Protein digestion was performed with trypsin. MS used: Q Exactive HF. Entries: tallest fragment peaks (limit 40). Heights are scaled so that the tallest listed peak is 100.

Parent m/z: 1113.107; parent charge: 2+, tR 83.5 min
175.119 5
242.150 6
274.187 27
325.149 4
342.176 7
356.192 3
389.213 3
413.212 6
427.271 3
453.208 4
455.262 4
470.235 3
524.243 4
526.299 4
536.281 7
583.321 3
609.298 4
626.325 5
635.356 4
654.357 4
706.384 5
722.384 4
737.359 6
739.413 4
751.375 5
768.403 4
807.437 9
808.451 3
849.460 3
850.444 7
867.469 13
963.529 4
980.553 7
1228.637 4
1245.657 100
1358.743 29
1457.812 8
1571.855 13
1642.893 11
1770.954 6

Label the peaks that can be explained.
175.119 → y1
242.150 → b2
274.187 → y2
342.176 → int(NNI)
356.192 → b4
389.213 → y3
413.212 → int(VQAN)
455.262 → b5
536.281 → y4
583.321 → b6
635.356 → y5
654.357 → b7
706.384 → y6
751.375 → b8-NH3
768.403 → b8
807.437 → y7
849.460 → b9-H2O
850.444 → b9-NH3
867.469 → b9
963.529 → b10-NH3
980.553 → b10
1228.637 → y11-NH3
1245.657 → y11
1358.743 → y12
1457.812 → y13
1571.855 → y14
1642.893 → y15
1770.954 → y16

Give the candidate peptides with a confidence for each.
  IQGGVQANVIPNNITAVFDVR | 0.99

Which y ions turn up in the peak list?
y1, y2, y3, y4, y5, y6, y7, y11, y12, y13, y14, y15 and y16.

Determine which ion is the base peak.
The peak at m/z 1245.657 comes from y11, that is, the last 11 residues (PNNITAVFDVR), charge 1+.

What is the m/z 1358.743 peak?
m/z 1358.743 corresponds to y12, i.e. the last 12 residues (IPNNITAVFDVR), charge 1+.